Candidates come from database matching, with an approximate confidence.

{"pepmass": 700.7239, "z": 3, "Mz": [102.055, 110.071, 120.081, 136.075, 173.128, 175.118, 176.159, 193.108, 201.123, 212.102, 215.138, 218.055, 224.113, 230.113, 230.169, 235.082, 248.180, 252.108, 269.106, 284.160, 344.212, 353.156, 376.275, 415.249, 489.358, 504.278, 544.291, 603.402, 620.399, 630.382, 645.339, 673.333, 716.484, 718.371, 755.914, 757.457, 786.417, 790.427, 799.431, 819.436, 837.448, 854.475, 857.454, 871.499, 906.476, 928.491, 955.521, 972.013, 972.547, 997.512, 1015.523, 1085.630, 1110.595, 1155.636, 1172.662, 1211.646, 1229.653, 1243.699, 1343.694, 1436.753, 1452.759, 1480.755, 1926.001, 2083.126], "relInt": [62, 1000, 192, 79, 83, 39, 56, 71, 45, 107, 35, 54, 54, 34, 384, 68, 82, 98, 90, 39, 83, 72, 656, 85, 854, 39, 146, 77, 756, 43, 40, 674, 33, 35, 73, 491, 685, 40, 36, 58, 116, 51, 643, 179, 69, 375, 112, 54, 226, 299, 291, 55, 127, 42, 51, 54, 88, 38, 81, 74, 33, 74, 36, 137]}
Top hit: (tmt)-NAEEIAASITNHMLK(tmt)
Confidence: firm, 99%
Molecular formula: C85[13C]8H156N22[15N]2O28S | Calculated monoisotopic mass: 2099.1451 Da | Precursor mass error: +2.3 ppm | Share of listed intensity explained: 85% | Backbone bonds with an ion: 14 of 14 | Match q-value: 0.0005 | Species: Nematostella vectensis | Order not fixed by the main ion series: none
Peak annotations: {"102.06": "imm(E)", "110.07": "imm(H)", "173.13": "internal-SI-CO", "201.12": "internal-SI", "212.10": "internal-AAS-H2O", "215.14": "internal-IT", "224.11": "internal-NH-CO", "230.11": "internal-AAS", "230.17": "cleaved tag", "252.11": "internal-NH", "269.11": "internal-HM", "344.21": "b1", "353.16": "internal-TNH", "376.28": "y1", "415.25": "b2", "489.36": "y2", "544.29": "b3", "620.40": "y3", "645.34": "a4", "673.33": "b4", "757.46": "y4", "786.42": "b5", "854.48": "y5-NH3", "857.45": "b6", "871.50": "y5", "928.49": "b7", "955.52": "y6-NH3", "972.55": "y6", "997.51": "b8-H2O", "1015.52": "b8", "1085.63": "y7", "1110.60": "b9-H2O", "1155.64": "y8-NH3", "1172.66": "y8", "1211.65": "b10-H2O", "1229.65": "b10", "1243.70": "y9", "1343.69": "b11", "1452.76": "a12", "1480.76": "b12"}

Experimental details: Sample species: Nematostella vectensis. Mesoglea decellularized with N-lauryl-sarcosinate and water washes; proteins solubilized in 1 M DTT at 90 °C, TCA precipitated, SP3 trypsin digestion, TMT10plex labelling pooled as TMT9plex, offline high pH RP fractionation, LC-MS/MS on Q Exactive. Sample details: material: decellularized mesoglea (extracellular matrix). The sample was digested using trypsin. Instrument for these spectra: Q Exactive.